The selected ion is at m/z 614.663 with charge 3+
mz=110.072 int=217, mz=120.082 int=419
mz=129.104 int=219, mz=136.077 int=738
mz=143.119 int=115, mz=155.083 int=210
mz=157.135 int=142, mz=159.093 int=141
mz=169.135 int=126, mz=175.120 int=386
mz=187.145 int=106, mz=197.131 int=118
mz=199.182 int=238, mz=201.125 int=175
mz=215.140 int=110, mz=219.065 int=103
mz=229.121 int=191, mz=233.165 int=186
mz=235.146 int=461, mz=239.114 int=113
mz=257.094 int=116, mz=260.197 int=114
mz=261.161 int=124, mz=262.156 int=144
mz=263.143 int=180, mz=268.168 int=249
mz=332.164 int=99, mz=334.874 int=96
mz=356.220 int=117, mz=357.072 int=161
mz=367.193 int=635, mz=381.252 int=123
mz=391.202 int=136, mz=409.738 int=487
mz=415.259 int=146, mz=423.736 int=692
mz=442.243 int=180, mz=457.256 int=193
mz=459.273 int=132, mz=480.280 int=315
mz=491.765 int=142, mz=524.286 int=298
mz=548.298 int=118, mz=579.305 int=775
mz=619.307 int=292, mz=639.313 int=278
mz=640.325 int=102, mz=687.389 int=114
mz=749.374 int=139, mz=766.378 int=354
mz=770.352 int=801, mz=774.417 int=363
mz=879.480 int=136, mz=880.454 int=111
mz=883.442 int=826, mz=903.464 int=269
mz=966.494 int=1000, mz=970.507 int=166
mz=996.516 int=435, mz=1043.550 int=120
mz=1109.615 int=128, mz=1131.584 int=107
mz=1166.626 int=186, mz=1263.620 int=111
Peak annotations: 175.12 y1; 524.29 y4; 639.31 y5; 770.35 y6; 883.44 y7; 996.52 y8; 1109.62 y9; 1166.63 y10; 442.24 b4; 579.31 b5; 367.19 b7^2; 423.74 b8^2; 480.28 b9^2; 749.37 y13-H2O^2; 143.12 a2; 155.08 internal PG; 268.17 internal PGL; 381.25 internal PGLL; 110.07 H immonium; 120.08 F immonium
Candidate: AVRN(deam)HPGLLLMDTTFR
P(correct): 0.95
Lower-ranked matches: none in contention
PTMs: deamidation on N4 | Theoretical neutral mass: 1840.9618 Da | Explained intensity: 45% | Backbone bonds with an ion: 10 of 15 | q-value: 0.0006 | Protein: Pyruvate carboxylase, mitochondrial (PC, P11498) | Position in protein: 556-571 | Organism: Homo sapiens | Residues whose order the peaks leave open: A1-N4, T13-F15

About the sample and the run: Sample: Homo sapiens. Experimental condition: material: RNA pull-down eluate; treatment: bait: biotinylated antisense HILPS RNA (control). Digestion: trypsin. Instrument: Q Exactive (fragmentation by HCD).